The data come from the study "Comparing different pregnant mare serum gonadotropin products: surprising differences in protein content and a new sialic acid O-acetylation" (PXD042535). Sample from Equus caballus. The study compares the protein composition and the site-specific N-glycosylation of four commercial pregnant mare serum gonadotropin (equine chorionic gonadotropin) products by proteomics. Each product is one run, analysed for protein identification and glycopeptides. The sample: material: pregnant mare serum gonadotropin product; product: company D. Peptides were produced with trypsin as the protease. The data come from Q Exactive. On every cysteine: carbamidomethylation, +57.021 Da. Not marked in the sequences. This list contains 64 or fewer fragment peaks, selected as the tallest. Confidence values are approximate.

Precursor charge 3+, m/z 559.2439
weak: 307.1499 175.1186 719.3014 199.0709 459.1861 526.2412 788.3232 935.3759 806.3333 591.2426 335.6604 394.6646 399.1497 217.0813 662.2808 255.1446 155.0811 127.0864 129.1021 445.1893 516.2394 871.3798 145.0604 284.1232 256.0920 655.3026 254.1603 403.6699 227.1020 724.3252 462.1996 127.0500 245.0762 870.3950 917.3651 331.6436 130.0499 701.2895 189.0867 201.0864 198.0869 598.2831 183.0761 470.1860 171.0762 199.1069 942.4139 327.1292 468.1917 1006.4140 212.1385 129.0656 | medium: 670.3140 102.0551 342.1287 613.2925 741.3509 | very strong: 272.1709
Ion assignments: {"272.17": "y2", "670.31": "y6", "102.06": "Imm-E", "342.13": "int(PED)", "613.29": "y5", "741.35": "y7", "307.15": "y5^2", "175.12": "y1", "719.30": "b7", "199.07": "int(SE-18)", "459.19": "b9-18^2", "788.32": "b8-18", "935.38": "b9", "806.33": "b8", "591.24": "b5", "335.66": "y6^2", "394.66": "b8-18^2", "399.15": "int(GPED)", "217.08": "int(SE)", "662.28": "b6", "255.14": "y2-17", "155.08": "int(GP)", "127.09": "int(GP-28)", "516.24": "y4", "871.38": "b9-64", "145.06": "int(GS)", "284.12": "int(GPE)", "655.30": "b7-64", "254.16": "y2-18", "403.67": "b8^2", "227.10": "int(PE)", "724.33": "y7-17", "462.20": "b4", "127.05": "int(GS-18)", "245.08": "int(DE)", "870.40": "y8", "917.37": "b9-18", "331.64": "b6^2", "701.29": "b7-18", "189.09": "int(SE-28)", "201.09": "int(EA)", "598.28": "b6-64", "183.08": "int(EA-18)", "199.11": "int(PE-28)", "942.41": "b10-64", "468.19": "b9^2", "1006.41": "b10", "212.14": "b2-64", "129.07": "int(AG)"}
Top hit: KM(ox)ADEAGSEAGPEDPR (confidence 99%)
Molecular formula: C66H106N20O29S
Calculated monoisotopic mass: 1674.7155 Da
Explained intensity: 93%
Bond coverage: 11 of 15
Measured neutral mass: 1674.710 Da
Order not shown by the fragments: K1-D4, E13-D14